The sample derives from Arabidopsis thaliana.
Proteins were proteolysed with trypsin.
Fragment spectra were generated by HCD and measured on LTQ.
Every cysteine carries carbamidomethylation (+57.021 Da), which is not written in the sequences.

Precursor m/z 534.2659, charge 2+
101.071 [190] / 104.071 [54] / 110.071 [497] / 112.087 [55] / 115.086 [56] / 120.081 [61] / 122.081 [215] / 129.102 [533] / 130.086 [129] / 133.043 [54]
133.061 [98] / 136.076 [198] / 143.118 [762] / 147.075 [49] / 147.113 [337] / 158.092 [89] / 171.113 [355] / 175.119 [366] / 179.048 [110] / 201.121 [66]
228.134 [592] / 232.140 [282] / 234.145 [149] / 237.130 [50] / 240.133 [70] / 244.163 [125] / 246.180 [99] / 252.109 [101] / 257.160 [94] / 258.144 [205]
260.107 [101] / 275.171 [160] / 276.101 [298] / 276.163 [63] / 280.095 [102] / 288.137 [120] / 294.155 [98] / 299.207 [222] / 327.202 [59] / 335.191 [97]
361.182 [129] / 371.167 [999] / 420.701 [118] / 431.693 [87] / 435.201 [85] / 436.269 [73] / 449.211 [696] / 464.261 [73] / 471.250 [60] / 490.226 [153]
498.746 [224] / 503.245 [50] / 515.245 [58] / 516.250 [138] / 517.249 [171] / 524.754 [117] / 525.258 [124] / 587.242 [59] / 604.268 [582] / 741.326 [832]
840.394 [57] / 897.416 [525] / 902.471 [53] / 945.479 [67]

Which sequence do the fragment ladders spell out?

The precursor's neutral mass is 1066.517 Da, given m/z 534.2659 and charge 2+.

y ions, from the C-terminus, starting at water plus a proton (19.018):
y1 175.119: +156.101 = R
y2 232.140: +57.021 = G
y3 361.182: +129.042 = E
y4 490.226: +129.044 = E
y5 604.268: +114.042 = N
y6 741.326: +137.058 = H
y7 840.394: +99.068 = V
y8 897.416: +57.022 = G
End of the y ladder to MH+: 170.11 = a gap consistent with A + V, or G + L/I

b-ion series, N-terminus onward, starting at 1.007 (a proton):
b2 171.113: +170.106 = a gap consistent with A + V, or G + L/I
b3 228.134: +57.021 = G
b4 327.202: +99.068 = V
b5 464.261: +137.059 = H

Putting the steps together: <gap 170.106>GVHNEEGR. This is not a full sequence.

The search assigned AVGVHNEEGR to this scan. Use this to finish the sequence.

170.106: AV, 170.106 by calculation
Its calculated mass is 1066.516 Da, and the precursor gives 1066.517.

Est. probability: 99%
Annotation: 371.17 = y_6++, 741.33 = y_6, 143.12 = a_2, 449.21 = y_8++, 228.13 = b_3, 604.27 = y_5, 897.42 = y_8, 110.07 = immonium H, 175.12 = y_1, 171.11 = b_2, 232.14 = y_2, 498.75 = y_9++, 299.21 = a_4, 490.23 = y_4, 361.18 = y_3, 525.26 = precursor-H2O++, 420.70 = y_7++, 252.11 = internal HN, 294.16 = internal GVH, 158.09 = y_1-NH3, 464.26 = b_5, 436.27 = a_5, 327.20 = b_4, 587.24 = y_5-NH3, 840.39 = y_7, 112.09 = immonium R-NH3